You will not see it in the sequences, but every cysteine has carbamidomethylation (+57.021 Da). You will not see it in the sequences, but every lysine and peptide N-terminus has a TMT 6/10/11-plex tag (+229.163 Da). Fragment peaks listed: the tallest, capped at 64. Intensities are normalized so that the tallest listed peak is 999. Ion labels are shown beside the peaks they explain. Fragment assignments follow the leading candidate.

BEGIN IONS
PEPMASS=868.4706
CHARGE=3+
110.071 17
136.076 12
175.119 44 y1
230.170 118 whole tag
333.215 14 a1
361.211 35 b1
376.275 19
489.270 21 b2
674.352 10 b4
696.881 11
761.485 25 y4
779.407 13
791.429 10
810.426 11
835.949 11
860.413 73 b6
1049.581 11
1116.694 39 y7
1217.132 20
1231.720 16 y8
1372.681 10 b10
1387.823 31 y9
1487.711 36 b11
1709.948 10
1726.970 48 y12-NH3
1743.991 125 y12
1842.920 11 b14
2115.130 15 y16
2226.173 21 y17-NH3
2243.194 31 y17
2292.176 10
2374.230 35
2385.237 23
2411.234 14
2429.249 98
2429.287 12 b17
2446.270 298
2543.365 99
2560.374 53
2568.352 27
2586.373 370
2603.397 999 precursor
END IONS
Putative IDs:
- MQANADQVERDILETQKR (confidence 99%)
Mods: only the fixed ones | Elemental formula: C103[13C]8H189N31[15N]2O36S | Intensity explained: 60% | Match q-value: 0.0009 | From protein: Envoplakin (EVPL, Q92817) | Location: 46-63 | Taxon: Homo sapiens | Order not fixed by the main ion series: A3-N4, A5-D6, Q7-E9, I12-E14, T15-K17

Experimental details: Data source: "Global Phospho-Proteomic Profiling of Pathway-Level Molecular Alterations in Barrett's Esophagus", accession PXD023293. The biological source of the sample is Homo sapiens. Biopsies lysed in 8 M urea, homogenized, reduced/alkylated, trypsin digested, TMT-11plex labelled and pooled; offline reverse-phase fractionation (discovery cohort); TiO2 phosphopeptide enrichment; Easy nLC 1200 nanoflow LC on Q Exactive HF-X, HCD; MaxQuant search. The sample: material: esophageal biopsy; multiplexed: Barrett's esophagus, paired adjacent normal and non-Barrett's control biopsies. The digestion used trypsin. What were the spectra measured on? Q Exactive HF-X. Peaks come from MaxQuant's processed lists, in which most multiply charged fragments are given as 1+.